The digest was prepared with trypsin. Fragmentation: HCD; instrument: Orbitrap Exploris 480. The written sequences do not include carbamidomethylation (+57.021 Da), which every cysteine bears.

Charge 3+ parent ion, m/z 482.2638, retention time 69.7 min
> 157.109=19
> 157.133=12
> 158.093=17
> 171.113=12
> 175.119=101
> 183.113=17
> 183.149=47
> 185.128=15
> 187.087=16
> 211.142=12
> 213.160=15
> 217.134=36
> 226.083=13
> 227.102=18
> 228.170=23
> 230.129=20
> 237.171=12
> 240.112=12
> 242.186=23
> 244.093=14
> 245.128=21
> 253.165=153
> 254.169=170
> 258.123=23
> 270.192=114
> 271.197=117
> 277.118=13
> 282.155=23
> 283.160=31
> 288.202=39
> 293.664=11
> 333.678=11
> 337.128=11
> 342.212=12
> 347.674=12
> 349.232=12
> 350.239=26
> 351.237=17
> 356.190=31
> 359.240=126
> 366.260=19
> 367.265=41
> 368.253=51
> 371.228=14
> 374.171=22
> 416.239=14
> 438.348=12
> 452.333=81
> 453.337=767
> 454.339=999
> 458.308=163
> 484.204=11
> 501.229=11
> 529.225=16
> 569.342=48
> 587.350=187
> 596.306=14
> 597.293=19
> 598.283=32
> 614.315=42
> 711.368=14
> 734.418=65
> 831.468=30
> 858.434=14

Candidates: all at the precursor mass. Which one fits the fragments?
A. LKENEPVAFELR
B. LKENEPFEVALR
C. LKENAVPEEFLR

LKENEPFEVALR, choice B. Ion matches (b and y): 10 for A, 14 for B and 4 for C.

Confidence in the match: 99%
Assignments:
175.119	y1
288.202	y2
359.240	y3
458.308	y4
587.350	y5
734.418	y6
831.468	y7
416.239	y7++
242.186	b2
371.228	b3
614.315	b5
711.368	b6
356.190	b6++
858.434	b7
157.109	y1-H2O
158.093	y1-NH3
270.192	y2-H2O
342.212	y3-NH3
569.342	y5-H2O
596.306	b5-H2O
347.674	b6-NH3++
374.171	internal EPF
501.229	internal KENE